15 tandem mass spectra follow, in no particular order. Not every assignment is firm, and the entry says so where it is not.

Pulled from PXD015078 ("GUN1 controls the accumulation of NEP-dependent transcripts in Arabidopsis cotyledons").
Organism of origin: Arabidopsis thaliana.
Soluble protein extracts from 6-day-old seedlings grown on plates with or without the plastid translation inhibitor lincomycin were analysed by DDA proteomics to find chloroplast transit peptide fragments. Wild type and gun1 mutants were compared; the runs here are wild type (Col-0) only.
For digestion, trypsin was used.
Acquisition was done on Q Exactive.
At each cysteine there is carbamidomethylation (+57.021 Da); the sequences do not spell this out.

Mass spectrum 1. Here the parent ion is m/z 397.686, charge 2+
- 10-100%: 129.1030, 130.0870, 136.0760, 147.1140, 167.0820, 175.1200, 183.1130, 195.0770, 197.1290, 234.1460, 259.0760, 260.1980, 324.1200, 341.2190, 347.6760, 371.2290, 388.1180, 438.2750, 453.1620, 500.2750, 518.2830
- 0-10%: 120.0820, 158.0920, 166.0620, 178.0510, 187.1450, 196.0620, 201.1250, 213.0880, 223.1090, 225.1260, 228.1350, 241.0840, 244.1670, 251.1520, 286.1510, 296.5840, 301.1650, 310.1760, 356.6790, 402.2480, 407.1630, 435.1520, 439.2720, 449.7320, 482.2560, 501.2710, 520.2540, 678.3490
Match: no confident match
Observed mass: 793.357 Da

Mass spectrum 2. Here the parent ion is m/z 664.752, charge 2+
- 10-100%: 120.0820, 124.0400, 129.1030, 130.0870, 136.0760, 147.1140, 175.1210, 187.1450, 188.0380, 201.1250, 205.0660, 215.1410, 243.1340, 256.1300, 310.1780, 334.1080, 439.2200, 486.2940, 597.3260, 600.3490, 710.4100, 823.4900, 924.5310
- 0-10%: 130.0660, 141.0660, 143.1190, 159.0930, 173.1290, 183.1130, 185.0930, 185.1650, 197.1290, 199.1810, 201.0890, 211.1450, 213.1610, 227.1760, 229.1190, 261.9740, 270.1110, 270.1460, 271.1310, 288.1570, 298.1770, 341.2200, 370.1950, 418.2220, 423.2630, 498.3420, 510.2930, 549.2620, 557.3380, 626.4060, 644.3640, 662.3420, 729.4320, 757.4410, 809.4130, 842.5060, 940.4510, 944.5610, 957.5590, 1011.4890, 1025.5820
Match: none found
Observed mass: 1327.489 Da

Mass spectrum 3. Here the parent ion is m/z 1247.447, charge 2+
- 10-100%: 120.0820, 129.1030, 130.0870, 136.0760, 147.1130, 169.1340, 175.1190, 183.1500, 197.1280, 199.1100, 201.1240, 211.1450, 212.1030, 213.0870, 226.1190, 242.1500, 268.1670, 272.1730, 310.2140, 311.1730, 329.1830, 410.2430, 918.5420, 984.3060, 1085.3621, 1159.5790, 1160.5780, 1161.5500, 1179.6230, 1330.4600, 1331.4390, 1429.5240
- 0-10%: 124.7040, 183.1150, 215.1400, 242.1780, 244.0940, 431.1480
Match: none found
Observed mass: 2492.879 Da

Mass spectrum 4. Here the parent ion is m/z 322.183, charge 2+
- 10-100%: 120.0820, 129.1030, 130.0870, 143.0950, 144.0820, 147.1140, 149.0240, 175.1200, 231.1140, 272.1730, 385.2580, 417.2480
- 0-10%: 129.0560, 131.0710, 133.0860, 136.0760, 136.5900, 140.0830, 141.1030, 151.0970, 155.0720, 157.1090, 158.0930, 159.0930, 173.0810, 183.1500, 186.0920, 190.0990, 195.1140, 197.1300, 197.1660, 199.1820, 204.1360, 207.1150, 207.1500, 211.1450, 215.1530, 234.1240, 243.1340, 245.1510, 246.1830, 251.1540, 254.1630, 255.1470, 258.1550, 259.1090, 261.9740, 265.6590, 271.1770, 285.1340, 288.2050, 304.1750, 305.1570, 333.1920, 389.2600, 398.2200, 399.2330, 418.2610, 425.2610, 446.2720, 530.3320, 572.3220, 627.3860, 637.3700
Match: none found
Observed mass: 642.351 Da

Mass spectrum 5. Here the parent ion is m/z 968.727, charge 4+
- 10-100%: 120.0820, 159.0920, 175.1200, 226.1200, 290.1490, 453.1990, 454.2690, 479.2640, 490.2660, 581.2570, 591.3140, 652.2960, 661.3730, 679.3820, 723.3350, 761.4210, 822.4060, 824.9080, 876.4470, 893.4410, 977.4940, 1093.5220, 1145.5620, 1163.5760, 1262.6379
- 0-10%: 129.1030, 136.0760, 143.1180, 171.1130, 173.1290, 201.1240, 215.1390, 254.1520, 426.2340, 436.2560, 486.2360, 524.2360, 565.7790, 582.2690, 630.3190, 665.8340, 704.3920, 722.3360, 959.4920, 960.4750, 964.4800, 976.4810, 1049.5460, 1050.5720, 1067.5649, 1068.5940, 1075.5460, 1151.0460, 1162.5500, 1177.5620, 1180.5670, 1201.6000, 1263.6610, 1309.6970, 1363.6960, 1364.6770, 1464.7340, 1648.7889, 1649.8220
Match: unknown
Observed mass: 3870.879 Da

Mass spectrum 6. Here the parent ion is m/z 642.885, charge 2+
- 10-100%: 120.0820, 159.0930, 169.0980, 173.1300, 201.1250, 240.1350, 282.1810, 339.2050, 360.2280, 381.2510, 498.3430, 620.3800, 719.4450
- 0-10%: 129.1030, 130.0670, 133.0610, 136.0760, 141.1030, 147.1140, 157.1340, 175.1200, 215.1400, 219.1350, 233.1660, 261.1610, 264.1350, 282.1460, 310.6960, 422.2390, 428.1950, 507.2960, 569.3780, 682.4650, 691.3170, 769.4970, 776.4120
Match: none found
Observed mass: 1283.755 Da

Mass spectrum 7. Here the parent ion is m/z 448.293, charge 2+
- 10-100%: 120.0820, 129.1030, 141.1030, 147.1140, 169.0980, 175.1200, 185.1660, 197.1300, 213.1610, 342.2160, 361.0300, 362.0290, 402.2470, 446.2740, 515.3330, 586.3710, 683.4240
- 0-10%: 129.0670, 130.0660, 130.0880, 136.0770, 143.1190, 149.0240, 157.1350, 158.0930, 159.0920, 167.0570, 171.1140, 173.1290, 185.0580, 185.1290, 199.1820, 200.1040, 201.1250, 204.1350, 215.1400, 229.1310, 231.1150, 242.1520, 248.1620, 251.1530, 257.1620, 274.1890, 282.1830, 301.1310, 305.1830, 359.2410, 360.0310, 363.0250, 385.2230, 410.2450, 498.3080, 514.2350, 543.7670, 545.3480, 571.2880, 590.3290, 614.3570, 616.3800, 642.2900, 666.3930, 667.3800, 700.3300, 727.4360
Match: LVPALQVR 0.95
Formula: C41H74N12O10 | Share of listed intensity explained: 67% | Bond coverage: 6 of 7 | Observed mass: 894.571 Da
Identified fragments: [(141.1030, "int(PA-CO)"), (157.1350, "int(AL-CO)"), (158.0930, "y1-NH3"), (169.0980, "int(PA)"), (175.1200, "y1"), (185.1290, "int(AL)"), (185.1660, "a2"), (197.1300, "int(VP)"), (213.1610, "b2"), (242.1520, "int(LQ)"), (257.1620, "y2-NH3"), (274.1890, "y2"), (282.1830, "int(PAL)"), (342.2160, "y6++"), (385.2230, "y3-NH3"), (402.2470, "y3"), (410.2450, "int(PALQ)"), (498.3080, "y4-NH3"), (515.3330, "y4"), (586.3710, "y5"), (666.3930, "y6-NH3"), (683.4240, "y6")]

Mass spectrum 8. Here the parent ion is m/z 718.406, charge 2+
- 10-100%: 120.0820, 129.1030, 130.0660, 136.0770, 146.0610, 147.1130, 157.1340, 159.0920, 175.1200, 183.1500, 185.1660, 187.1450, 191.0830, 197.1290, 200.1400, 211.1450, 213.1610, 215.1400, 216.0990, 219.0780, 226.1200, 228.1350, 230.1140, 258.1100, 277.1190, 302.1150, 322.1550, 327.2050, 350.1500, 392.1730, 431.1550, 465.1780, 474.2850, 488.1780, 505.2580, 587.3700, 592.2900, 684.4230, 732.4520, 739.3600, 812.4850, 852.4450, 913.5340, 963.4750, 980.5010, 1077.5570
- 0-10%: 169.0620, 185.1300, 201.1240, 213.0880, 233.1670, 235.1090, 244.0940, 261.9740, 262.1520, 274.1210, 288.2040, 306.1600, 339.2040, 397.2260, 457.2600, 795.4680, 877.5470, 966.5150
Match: unassigned
Observed mass: 1434.797 Da

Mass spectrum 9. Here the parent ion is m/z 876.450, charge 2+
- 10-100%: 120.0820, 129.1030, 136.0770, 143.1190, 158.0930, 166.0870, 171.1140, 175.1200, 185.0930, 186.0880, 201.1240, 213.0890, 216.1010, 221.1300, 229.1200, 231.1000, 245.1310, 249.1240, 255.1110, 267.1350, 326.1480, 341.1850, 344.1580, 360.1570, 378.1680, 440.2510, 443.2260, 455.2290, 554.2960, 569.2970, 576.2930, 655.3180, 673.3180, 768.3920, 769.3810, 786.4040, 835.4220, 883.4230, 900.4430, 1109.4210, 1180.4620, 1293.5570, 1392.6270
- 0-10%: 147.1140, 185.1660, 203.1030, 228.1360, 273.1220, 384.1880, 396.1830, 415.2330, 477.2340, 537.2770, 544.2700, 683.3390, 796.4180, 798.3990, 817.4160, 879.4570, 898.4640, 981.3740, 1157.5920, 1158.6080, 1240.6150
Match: unidentified
Observed mass: 1750.885 Da

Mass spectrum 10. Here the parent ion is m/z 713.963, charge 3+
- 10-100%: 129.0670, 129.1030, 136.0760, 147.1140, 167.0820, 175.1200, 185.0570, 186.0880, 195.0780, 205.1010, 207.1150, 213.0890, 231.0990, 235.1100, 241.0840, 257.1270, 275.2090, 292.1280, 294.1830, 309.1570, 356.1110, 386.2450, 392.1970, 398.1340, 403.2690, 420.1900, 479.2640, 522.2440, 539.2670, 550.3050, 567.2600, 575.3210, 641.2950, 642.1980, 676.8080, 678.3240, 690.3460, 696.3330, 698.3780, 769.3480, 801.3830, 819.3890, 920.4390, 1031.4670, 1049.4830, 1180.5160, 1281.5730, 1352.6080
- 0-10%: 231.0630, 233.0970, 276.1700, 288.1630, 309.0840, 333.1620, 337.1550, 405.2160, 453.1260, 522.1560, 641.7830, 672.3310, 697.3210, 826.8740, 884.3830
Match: not identified
Observed mass: 2138.867 Da

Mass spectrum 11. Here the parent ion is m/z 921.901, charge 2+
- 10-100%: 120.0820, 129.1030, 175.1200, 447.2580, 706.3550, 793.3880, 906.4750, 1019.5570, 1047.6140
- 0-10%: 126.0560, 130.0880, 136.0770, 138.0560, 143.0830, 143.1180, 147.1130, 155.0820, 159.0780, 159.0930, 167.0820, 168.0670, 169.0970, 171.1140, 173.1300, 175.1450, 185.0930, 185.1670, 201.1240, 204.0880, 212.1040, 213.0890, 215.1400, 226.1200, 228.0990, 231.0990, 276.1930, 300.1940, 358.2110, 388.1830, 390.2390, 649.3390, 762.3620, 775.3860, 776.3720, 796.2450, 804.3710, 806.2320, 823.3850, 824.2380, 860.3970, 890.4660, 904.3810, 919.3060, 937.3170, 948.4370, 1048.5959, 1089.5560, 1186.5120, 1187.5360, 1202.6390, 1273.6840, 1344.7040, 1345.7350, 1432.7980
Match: unidentified
Observed mass: 1841.787 Da

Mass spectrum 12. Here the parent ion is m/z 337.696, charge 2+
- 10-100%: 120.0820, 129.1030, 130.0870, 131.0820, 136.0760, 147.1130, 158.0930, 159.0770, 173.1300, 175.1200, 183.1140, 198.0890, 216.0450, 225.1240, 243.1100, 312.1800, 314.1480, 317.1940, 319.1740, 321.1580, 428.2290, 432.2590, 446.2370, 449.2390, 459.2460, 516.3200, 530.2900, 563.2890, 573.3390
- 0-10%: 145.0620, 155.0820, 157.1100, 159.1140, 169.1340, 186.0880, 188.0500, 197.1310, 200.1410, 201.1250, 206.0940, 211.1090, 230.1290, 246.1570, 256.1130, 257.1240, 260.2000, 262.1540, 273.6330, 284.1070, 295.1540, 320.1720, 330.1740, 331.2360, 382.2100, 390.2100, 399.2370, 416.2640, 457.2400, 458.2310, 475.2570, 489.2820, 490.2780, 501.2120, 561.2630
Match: TGGQALK 0.85
Formula: C28H51N9O10 | Share of listed intensity explained: 23% | Bond coverage: 5 of 6 | Observed mass: 673.377 Da
Identified fragments: [(129.1030, "y1-H2O"), (130.0870, "y1-NH3"), (131.0820, "a2"), (147.1130, "y1"), (159.0770, "b2"), (198.0890, "b3-H2O"), (260.2000, "y2"), (331.2360, "y3"), (516.3200, "y5"), (573.3390, "y6")]

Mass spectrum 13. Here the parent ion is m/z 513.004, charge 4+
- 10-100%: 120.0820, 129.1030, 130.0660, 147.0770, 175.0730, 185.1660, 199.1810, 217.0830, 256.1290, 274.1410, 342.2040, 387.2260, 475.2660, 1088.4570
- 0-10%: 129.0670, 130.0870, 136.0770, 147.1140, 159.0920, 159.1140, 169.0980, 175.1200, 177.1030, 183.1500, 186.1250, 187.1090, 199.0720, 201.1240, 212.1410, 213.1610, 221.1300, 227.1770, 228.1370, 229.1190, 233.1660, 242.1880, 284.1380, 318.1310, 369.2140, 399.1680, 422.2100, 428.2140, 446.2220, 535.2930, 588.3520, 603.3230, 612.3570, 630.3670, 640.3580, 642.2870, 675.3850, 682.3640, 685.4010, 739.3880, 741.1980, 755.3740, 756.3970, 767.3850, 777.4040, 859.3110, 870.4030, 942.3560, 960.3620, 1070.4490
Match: no reliable match
Observed mass: 2047.987 Da

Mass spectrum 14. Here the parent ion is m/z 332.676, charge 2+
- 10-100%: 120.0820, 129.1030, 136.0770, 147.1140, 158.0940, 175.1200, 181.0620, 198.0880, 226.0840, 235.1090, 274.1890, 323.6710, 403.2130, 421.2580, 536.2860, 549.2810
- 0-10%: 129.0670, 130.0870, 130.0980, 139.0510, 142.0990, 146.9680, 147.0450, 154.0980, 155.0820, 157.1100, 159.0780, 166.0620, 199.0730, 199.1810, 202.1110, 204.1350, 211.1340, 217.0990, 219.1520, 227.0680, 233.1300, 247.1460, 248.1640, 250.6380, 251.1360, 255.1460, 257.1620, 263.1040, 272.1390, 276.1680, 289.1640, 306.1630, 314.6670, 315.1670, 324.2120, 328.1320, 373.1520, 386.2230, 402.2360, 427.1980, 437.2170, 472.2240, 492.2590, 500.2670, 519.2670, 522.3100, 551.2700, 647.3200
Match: none found
Observed mass: 663.337 Da

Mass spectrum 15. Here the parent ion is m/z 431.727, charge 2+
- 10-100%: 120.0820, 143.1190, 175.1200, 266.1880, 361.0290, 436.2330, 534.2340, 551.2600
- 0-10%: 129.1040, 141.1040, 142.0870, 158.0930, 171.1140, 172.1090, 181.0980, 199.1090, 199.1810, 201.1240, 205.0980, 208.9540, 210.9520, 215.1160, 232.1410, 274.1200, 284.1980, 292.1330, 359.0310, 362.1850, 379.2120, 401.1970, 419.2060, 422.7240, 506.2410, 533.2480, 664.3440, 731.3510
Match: unidentified
Observed mass: 861.439 Da